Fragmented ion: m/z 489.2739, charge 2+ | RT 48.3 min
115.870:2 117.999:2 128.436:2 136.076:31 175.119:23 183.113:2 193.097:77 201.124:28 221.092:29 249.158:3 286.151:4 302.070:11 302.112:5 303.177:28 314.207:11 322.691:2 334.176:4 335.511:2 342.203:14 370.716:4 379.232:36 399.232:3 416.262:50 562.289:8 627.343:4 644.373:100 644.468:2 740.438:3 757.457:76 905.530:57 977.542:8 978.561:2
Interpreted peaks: 175.119 = y1 +R; 644.373 = y5; 322.691 = y5++; 757.457 = y6 +L; 379.232 = y6++; 221.092 = b2 +YG; 334.176 = b3 +L; 627.343 = y5-NH3; 740.438 = y6-NH3; 370.716 = y6-NH3++; 399.232 = y7-NH3++; 193.097 = a2; 977.542 = precursor; 342.203 = int. DII; 136.076 = imm Y
Match: YGLQDIIR (75%); something else (25%)
Measured neutral mass: 976.533 Da

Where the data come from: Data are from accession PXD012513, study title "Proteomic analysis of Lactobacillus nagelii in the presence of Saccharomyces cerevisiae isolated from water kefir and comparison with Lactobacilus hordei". Experimental condition: organism: Liquorilactobacillus hordei; strain: TMW 1.1822; material: whole culture cells; treatment: none (single culture); time: 10 hour; medium: water kefir medium. The protease here was trypsin. The mass spectrometer used was Q Exactive HF, with HCD as the fragmentation method.